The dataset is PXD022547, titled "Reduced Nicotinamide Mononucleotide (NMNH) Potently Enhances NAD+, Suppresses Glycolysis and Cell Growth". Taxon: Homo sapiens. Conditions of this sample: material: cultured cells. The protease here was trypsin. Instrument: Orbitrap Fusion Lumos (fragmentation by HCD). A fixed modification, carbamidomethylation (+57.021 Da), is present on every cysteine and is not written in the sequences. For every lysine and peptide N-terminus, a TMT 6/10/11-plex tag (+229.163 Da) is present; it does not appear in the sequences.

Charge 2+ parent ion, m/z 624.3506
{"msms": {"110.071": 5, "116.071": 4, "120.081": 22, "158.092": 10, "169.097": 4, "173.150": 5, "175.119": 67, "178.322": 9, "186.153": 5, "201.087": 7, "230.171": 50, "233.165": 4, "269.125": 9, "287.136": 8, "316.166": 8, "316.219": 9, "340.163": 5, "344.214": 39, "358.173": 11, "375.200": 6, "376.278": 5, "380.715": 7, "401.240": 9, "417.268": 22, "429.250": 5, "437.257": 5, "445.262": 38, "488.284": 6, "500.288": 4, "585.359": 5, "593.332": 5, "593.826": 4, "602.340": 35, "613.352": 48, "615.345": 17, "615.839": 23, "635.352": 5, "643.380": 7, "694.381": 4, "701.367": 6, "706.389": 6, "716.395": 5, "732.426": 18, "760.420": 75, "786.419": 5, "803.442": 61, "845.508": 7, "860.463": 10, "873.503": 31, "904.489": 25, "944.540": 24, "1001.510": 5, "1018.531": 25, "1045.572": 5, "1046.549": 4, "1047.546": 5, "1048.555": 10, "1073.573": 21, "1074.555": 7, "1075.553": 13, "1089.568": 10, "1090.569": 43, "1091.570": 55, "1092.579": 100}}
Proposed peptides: {"NTPAFLAER": 0.99}
Theoretical neutral mass: 1246.6873 Da | Explained intensity: 60% | Protein match: Annexin A3 (ANXA3, P12429) | Location: 249-257 | Measured neutral mass: 1246.687 Da | Stretches of unproven order: none
Fragment annotation: [(760.42, "b5"), (175.12, "y1"), (803.44, "y7"), (230.17, "intact tag"), (613.35, "b4"), (344.21, "b1"), (445.26, "b2"), (873.50, "b6"), (904.49, "y8"), (944.54, "b7"), (615.84, "precursor-NH3^2"), (417.27, "a2"), (120.08, "imm. F"), (732.43, "a5"), (615.35, "precursor-H2O^2"), (358.17, "y3-NH3"), (158.09, "y1-NH3"), (316.22, "a1"), (287.14, "y2-NH3"), (316.17, "internal PAF"), (845.51, "a6"), (201.09, "internal AE"), (488.28, "y4"), (706.39, "y6"), (375.20, "y3"), (635.35, "y5"), (786.42, "y7-NH3"), (585.36, "a4"), (429.25, "internal PAFL"), (500.29, "internal PAFLA"), (169.10, "internal PA")]